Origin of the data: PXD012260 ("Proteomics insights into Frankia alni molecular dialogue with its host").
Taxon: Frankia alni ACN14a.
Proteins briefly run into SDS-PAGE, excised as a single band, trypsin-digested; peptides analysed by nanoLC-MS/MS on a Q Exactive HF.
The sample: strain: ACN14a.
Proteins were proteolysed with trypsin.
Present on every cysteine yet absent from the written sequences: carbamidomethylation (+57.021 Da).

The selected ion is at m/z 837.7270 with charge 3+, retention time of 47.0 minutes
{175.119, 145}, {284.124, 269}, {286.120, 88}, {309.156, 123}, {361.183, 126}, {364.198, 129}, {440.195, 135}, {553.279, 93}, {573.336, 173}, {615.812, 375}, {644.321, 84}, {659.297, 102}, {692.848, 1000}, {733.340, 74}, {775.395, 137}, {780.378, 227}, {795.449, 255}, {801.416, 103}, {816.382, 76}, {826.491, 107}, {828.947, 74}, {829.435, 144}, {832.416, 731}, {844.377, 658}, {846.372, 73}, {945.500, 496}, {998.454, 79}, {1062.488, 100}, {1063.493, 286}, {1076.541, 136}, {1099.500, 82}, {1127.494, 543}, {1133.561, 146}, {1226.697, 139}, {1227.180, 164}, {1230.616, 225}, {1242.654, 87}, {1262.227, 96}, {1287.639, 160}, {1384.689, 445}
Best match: AM(ox)VHGFGQPGEPGPGMLGSDVIGER (prob. 99%)
Molecular formula: C107H167N31O35S2
Calculated mass: 2510.1682 Da
Mass error: -3.6 ppm
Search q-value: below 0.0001
Protein: Oxidoreductase (FRAAL4040, Q0RII6)
Protein positions: 176-200
Order not fixed by the main ion series: A1-F6, G7-Q8, P9-G10, S19-D20, V21-I22, G23-E24
Peak labels:
ion	m/z
y(1)	175.119
int(PGE)	284.124
int(PGM)	286.120
int(PGPG)	309.156
y(3)	361.183
int(PGPGM)	440.195
int(PGPGML)	553.279
y(5)	573.336
y(12)^2	615.812
y(13)^2	644.321
b(6)	659.297
y(14)^2	692.848
y(7)	775.395
b(8)-64	780.378
a(8)	816.382
y(8)	832.416
b(8)	844.377
y(9)	945.500
b(10)	998.454
b(11)-64	1063.493
y(10)	1076.541
a(11)	1099.500
b(11)	1127.494
y(11)	1133.561
y(12)	1230.616
y(13)	1287.639
y(14)	1384.689